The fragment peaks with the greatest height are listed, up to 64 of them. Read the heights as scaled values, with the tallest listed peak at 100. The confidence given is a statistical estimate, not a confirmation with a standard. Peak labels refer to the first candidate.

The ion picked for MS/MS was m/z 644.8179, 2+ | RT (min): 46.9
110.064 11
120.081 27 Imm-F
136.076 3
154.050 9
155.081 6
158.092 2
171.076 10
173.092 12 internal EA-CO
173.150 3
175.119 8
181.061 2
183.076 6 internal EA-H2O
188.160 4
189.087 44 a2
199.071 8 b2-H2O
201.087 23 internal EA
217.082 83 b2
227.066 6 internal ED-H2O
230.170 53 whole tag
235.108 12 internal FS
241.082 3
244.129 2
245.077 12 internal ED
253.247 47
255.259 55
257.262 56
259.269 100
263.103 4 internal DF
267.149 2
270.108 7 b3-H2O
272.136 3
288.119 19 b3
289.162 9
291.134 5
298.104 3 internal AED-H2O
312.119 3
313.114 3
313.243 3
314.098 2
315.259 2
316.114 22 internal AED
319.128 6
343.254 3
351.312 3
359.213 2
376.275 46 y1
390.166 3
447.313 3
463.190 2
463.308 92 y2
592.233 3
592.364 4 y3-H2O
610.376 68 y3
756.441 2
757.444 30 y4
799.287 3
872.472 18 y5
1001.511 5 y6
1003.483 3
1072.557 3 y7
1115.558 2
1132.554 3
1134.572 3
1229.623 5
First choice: SEAEDFFSK(+229.16) [0.99]
Chemical formula: C55[13C]4H86N11[15N]O20 | Monoisotopic mass: 1287.6186 Da | Share of listed intensity explained: 60% | Bonds covered: 7 of 8 | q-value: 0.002 | Order not fixed by the main ion series: S1-E2

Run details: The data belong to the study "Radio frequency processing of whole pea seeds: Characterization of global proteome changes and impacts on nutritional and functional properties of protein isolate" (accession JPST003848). The material is from Lathyrus oleraceus subsp. oleraceus. Sample details: material: seed protein isolate. For digestion, trypsin was used. The experiment used Q Exactive as its mass spectrometer.